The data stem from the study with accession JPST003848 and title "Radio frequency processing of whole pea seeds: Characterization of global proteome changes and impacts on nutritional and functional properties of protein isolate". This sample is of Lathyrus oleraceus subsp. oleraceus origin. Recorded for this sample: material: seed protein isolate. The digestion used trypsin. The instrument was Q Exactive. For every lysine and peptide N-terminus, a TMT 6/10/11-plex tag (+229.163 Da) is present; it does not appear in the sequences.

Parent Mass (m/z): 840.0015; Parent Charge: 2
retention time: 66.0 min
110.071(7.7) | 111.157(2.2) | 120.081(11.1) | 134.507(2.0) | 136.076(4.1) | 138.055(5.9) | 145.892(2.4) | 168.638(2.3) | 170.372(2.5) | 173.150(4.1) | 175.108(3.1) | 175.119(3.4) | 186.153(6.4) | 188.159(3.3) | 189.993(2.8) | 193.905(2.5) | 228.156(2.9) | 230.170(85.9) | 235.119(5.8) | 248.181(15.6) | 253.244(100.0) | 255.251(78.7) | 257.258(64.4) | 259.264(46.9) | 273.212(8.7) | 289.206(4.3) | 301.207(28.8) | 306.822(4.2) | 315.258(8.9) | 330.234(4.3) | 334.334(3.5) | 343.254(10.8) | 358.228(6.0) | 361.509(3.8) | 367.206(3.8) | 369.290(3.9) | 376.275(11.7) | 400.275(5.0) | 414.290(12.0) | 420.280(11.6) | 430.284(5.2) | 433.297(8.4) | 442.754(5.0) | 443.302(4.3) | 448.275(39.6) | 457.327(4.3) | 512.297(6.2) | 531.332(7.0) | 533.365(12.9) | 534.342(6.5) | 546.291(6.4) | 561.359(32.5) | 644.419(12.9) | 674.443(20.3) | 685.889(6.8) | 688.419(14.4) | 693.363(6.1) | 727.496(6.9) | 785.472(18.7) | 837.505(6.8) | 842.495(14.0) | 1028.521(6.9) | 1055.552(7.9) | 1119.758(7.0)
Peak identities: 376.275 -> y1, 433.297 -> y2, 534.342 -> y3, 688.419 -> y5, 785.472 -> y6, 842.495 -> y7, 301.207 -> b1, 448.275 -> b2, 561.359 -> b3, 674.443 -> b4, 837.505 -> b5, 273.212 -> a1, 420.280 -> a2, 533.365 -> a3, 120.081 -> imm. F, 136.076 -> imm. Y, 230.170 -> cleaved tag
Rank 1: AFLLYGPPGTGK
Est. probability: 0.99
Modifications: only the fixed ones; Molecular formula: C75[13C]8H129N15[15N]2O19; Calculated mass: 1677.9860 Da; Error: +1.5 ppm; Bonds covered: 10 of 11; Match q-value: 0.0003; Observed mass: 1677.988 Da; Residues the ladder does not order: P8-G9